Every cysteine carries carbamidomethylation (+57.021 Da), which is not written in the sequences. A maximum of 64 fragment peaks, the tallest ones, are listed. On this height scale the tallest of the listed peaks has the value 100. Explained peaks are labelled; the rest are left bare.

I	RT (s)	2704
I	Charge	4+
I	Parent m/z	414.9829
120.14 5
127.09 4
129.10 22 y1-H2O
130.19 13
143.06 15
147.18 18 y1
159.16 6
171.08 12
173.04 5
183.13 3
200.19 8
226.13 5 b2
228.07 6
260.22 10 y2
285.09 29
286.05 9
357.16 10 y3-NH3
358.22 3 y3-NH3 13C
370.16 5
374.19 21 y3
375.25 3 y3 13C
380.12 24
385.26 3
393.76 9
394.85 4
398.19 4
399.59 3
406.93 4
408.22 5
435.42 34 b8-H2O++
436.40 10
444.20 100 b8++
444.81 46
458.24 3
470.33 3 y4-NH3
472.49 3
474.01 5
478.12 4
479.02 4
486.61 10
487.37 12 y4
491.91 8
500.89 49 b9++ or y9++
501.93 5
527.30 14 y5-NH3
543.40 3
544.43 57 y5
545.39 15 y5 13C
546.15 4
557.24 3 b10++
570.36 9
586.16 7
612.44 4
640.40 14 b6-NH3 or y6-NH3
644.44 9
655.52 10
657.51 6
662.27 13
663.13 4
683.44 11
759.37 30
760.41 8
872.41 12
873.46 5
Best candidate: KPGMSRDDLIGINLK
Conf.: confident, 99%
PTMs: none | Theoretical neutral mass: 1655.9029 Da | Precursor error: -0.2 ppm

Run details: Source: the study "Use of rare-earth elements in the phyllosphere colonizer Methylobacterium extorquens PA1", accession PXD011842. Species: Methylorubrum extorquens PA1. Experimental condition: strain: PA1; material: bacterial cells. Proteins were digested with trypsin. Which instrument and fragmentation? Orbitrap Fusion and HCD. The fragment scans are low resolution (about ±0.5 m/z).